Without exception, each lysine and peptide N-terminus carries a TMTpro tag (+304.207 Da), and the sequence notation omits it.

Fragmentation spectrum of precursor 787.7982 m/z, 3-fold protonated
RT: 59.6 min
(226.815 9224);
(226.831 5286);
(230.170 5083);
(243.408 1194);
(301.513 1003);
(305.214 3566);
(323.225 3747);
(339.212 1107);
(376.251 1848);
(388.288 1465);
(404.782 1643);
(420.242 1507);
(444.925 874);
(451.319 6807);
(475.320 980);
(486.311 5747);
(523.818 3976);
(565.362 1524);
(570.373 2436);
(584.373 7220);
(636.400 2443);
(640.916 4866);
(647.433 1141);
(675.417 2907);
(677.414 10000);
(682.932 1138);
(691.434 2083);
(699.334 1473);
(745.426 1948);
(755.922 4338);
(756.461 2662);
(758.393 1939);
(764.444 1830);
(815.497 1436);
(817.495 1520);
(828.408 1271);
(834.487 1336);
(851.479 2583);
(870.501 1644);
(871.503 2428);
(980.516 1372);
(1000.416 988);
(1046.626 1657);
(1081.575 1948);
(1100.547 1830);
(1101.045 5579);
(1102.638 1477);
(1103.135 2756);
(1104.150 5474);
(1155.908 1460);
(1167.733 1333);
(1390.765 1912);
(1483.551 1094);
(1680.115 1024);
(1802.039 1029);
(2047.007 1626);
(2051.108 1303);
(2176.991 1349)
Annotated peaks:
y1	451.319
y3	677.414
y3(2+)	339.212
y4	764.444
y5	851.479
y6	980.516
y7	1081.575
y10	1390.765
b1	376.251
b2(2+)	404.782
b3(2+)	486.311
b5	1167.733
b5(2+)	584.373
b6(2+)	640.916
b7(2+)	691.434
b7-NH3(2+)	682.932
b10-NH3(2+)	834.487
tag ion	305.214
Sequence: AKYPVLTESSPEK [near certain, 99%]
Calculated mass: 2360.3773 Da | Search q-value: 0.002 | Precursor neutral mass: 2360.373 Da | Termini: one end was not made by the enzyme | Order taken from the database: P4-V5, P11-E12

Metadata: Proteins were subjected to digestion with trypsin. Instrument of acquisition: Orbitrap Fusion Lumos.